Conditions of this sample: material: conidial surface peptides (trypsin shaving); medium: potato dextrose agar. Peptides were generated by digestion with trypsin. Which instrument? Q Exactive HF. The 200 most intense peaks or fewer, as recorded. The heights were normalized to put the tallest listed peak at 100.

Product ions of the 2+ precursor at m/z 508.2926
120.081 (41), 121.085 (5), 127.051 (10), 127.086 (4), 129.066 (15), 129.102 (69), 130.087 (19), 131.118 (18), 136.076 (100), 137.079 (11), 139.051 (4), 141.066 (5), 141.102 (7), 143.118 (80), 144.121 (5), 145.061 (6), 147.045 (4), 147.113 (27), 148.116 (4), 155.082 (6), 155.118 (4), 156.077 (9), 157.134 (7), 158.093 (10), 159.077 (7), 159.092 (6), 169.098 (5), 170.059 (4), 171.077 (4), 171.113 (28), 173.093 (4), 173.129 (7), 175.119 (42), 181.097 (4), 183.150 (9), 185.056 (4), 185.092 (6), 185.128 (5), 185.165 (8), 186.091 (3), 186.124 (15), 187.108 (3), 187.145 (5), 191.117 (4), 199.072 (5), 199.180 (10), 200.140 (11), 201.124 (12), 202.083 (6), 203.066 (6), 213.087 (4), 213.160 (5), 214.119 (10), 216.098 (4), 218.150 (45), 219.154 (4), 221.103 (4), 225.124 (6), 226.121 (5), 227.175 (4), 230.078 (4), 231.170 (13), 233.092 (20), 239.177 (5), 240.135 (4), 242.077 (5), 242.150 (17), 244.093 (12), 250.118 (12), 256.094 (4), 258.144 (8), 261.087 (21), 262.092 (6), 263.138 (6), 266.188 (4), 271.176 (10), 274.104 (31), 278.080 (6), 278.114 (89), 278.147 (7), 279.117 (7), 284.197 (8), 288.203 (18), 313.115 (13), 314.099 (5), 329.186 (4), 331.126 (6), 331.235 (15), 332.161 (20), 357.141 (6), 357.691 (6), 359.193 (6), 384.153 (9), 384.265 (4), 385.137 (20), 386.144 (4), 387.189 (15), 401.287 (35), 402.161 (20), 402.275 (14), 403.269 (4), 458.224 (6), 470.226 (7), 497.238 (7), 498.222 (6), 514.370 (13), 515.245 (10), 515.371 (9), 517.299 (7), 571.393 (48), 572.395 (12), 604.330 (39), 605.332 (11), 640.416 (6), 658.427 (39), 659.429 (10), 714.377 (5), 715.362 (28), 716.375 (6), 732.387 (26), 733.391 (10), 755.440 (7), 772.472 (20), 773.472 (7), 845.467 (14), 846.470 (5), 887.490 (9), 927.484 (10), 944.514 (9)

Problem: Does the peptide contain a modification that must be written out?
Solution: None to report.

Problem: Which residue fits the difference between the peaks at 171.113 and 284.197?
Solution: The two peaks differ by 113.084; this matches leucine or isoleucine (L/I), residue mass 113.084.

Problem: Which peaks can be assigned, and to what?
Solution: 147.113 = y1; 218.150 = y2; 331.235 = y3; 402.275 = y4; 517.299 = y5; 604.330 = y6; 732.387 = y7; 845.467 = y8; 171.113 = b2; 284.197 = b3; 129.102 = y1-H2O; 130.087 = y1-NH3; 200.140 = y2-H2O; 201.124 = y2-NH3; 714.377 = y7-H2O; 715.362 = y7-NH3; 357.691 = y7-H2O^2+; 266.188 = b3-H2O; 143.118 = a2; 256.094 = SDA-H2O internal; 274.104 = SDA internal; 313.115 = QSD-H2O internal; 331.126 = QSD internal; 387.189 = SDAI internal; 402.161 = QSDA internal; 144.121 = a2 isotope; 148.116 = y1 isotope; 219.154 = y2 isotope; 605.332 = y6 isotope; 733.391 = y7 isotope; 846.470 = y8 isotope

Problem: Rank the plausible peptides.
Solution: GLLQSDAIAK [very high, 99%]

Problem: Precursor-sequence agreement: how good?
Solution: theoretical_mz=508.2928; error=-0.3 ppm.

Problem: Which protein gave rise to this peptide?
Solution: Leucine aminopeptidase 1 (lap1, Q4W9P4, Aspergillus fumigatus), residues 221 to 230; number of other genes with the same peptide: 3.